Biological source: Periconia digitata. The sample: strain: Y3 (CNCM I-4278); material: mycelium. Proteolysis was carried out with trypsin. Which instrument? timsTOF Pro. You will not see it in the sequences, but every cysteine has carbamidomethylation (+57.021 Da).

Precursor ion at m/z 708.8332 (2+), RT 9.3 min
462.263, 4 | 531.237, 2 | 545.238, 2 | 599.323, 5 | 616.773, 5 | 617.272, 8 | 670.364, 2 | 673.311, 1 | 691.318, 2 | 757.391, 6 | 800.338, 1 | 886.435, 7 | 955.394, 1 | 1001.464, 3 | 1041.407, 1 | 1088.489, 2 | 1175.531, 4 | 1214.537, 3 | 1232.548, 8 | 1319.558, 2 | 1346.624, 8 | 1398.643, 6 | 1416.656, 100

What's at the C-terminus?
The residue is arginine (R).

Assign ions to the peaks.
mz,ion
462.26,y4
599.32,y5 +H
670.36,y6 +A
757.39,y7 +S
886.44,y8 +E
1001.46,y9 +D
1088.49,y10 +S
1175.53,y11 +S
1232.55,y12 +G
616.77,y12²⁺
673.31,y13²⁺ +L
531.24,b6
955.39,b10
1214.54,y12-H2O
800.34,b9-H2O
1416.66,precursor

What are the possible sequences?
#1 ALGSSDESAHSSIR | 99%

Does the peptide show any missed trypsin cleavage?
Zero missed sites.

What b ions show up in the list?
b6 and b10.

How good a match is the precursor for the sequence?
Using the theoretical m/z of 708.8393, one obtains an error of -8.6 ppm.

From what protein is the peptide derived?
cysteine desulfurase (PDIGIT_LOCUS5288, A0A9W4UCK3), residues 448 to 461.